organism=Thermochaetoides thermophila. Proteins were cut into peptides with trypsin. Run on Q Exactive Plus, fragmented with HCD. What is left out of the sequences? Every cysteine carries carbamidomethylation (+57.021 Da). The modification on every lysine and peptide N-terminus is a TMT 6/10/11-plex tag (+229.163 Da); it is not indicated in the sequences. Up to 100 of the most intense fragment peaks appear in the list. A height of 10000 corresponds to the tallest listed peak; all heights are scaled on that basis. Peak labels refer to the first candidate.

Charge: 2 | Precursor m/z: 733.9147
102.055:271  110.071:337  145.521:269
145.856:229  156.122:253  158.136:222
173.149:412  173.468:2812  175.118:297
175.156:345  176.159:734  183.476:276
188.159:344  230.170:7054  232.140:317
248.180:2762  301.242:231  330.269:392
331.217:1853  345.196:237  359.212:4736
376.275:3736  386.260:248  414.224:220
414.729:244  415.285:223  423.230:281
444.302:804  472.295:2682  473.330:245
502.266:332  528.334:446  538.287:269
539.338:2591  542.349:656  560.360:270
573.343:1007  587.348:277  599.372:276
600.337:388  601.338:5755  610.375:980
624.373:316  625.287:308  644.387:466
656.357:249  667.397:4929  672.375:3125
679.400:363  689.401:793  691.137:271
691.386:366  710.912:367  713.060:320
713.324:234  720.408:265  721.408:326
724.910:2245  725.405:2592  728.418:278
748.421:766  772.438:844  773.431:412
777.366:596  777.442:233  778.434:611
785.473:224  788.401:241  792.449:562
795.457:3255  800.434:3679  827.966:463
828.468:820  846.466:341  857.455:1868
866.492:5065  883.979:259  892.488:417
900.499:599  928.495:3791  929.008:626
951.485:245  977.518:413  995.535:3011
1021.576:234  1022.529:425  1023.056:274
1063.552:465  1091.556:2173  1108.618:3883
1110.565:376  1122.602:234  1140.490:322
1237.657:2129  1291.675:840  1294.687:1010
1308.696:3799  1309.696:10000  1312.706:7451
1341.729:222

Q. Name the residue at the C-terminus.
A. Lysine, K.

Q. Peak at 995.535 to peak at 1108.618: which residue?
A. A residue mass of 113.084, that of leucine or isoleucine (L/I), matches the observed gap of 113.083.

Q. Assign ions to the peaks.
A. 376.275 (y1 +K); 539.338 (y2 +Y); 610.375 (y3 +A); 667.397 (y4 +G); 795.457 (y5 +Q); 866.492 (y6 +A); 995.535 (y7 +E); 1108.618 (y8 +L); 359.212 (b1 +E); 472.295 (b2 +L); 601.338 (b3 +E); 672.375 (b4 +A); 800.434 (b5 +Q); 857.455 (b6 +G); 928.495 (b7 +A); 1091.556 (b8 +Y); 778.434 (y5-NH3); 977.518 (y7-H2O); 331.217 (a1); 444.302 (a2); 573.343 (a3); 772.438 (a5); 900.499 (a7); 724.910 (precursor-H2O++); 725.405 (precursor-NH3++); 102.055 (imm(E)); 230.170 (tag ion)

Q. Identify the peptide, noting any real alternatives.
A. ELEAQGAYK
How sure: confident, 99%
Not ruled out: none

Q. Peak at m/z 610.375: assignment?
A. m/z 610.375 corresponds to y3, i.e. the last 3 residues (AYK), charge 1+.

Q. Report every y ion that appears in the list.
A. y1, y2, y3, y4, y5, y6, y7 and y8.

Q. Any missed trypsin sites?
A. No site was missed.

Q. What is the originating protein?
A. Oxidoreductase-like protein (CTHT_0016700, G0S2C0, Chaetomium thermophilum), residues 98 to 106.